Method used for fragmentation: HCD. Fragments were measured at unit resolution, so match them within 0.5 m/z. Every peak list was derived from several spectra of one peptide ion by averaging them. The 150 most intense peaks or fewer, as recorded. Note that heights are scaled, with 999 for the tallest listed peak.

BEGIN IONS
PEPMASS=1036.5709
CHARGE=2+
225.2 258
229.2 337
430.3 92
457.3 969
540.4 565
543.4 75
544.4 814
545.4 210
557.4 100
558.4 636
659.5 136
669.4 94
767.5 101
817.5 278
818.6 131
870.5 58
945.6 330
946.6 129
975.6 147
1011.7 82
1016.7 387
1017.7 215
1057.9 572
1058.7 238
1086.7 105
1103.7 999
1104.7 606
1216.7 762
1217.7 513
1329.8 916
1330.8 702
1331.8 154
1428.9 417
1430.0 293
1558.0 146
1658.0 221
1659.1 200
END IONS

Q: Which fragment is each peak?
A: 544.4: y5 | 659.5: y6 | 817.5: y8 | 945.6: y9 | 1016.7: y10 | 1103.7: y11 | 1216.7: y12 | 1329.8: y13 | 1428.9: y14 | 1658.0: y16 | 1086.7: y11-NH3 | 543.4: y11-H2O++ | 1558.0: a16 | 545.4: y5 13C | 818.6: y8 13C | 946.6: y9 13C | 1017.7: y10 13C | 1104.7: y11 13C | 1217.7: y12 13C | 1330.8: y13 13C | 1430.0: y14 13C | 1659.1: y16 13C

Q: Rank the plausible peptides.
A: SLDVTQVLLSAQSADGAIRK
Chance of being right: 99%

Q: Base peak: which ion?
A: Identity of m/z 1103.7: y11 - the last 11 residues (SAQSADGAIRK), charge 1+.